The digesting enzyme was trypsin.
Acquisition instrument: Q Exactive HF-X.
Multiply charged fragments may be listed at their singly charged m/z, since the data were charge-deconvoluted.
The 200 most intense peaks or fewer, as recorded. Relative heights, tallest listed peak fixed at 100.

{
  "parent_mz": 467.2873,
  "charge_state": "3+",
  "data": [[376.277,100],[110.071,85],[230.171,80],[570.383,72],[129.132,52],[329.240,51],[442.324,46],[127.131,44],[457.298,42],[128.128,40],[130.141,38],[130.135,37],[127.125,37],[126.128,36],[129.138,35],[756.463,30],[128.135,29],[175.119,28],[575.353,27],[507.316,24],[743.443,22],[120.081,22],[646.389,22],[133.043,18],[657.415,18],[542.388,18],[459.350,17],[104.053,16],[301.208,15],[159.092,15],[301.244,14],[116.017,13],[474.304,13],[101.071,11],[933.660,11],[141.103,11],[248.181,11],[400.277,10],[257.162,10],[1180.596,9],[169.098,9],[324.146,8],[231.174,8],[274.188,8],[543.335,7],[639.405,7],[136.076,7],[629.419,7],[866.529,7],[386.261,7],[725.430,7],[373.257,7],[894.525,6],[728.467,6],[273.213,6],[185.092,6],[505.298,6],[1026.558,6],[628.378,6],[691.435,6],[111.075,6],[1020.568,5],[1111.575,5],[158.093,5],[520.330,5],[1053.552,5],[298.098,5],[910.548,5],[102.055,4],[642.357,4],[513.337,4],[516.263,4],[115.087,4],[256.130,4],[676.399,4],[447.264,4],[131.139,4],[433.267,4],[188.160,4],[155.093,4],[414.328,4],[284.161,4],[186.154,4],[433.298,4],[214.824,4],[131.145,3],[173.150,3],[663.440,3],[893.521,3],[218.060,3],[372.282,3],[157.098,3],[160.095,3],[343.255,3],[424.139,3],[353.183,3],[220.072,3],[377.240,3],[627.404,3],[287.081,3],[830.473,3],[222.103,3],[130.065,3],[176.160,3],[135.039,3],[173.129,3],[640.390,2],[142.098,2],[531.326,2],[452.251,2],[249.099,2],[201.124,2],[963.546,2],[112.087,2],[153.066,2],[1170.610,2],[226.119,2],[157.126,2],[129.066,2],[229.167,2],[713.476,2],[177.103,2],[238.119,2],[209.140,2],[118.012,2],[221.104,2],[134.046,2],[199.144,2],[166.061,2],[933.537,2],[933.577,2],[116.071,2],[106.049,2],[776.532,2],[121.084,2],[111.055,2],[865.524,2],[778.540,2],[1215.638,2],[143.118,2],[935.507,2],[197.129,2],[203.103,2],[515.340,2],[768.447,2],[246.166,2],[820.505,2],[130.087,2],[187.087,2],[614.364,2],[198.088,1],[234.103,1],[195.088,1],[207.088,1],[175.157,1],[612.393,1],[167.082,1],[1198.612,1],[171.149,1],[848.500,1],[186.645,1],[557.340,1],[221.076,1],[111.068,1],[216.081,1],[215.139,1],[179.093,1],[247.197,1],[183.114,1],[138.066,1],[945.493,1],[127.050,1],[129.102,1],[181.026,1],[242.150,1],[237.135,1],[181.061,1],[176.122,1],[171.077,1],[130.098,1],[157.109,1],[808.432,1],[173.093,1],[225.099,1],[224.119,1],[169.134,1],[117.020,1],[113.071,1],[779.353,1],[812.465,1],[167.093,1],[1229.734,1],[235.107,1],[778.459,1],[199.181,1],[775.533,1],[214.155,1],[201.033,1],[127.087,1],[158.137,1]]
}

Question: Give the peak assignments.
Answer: 101.071 -> imm. Q | 112.087 -> imm. R-NH3 | 126.128 -> reporter | 127.125 -> reporter | 127.131 -> reporter | 128.128 -> reporter | 128.135 -> reporter | 129.132 -> reporter | 129.138 -> reporter | 130.135 -> reporter | 130.141 -> reporter | 131.139 -> reporter | 131.145 -> reporter | 157.109 -> y1-H2O | 158.093 -> y1-NH3 | 175.119 -> y1 | 176.122 -> y1 iso1 | 230.171 -> cleaved tag | 231.174 -> cleaved tag iso1 | 238.119 -> int(SPA-H2O) | 256.130 -> int(SPA) | 257.162 -> y2-NH3 | 274.188 -> y2 | 301.244 -> a1 | 329.240 -> b1 | 373.257 -> y3 | 414.328 -> a2 | 442.324 -> b2 | 474.304 -> y4 | 542.388 -> a3 | 557.340 -> y5-H2O | 570.383 -> b3 | 575.353 -> y5 | 628.378 -> y6-H2O | 629.419 -> a4 | 639.405 -> b4-H2O | 640.390 -> b4-NH3 | 646.389 -> y6 | 657.415 -> b4 | 725.430 -> y7-H2O | 743.443 -> y7 | 812.465 -> y8-H2O | 830.473 -> y8

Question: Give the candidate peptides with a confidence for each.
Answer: [TMT6plex]-VLQSPATTVVR, very strong

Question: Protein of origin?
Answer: Polyribonucleotide nucleotidyltransferase 1, mitochondrial (PNPT1, Q8TCS8), residues 751 to 761.

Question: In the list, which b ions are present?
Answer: b1, b2, b3 and b4.

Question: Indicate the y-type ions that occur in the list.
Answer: y1, y2, y3, y4, y5, y6, y7 and y8.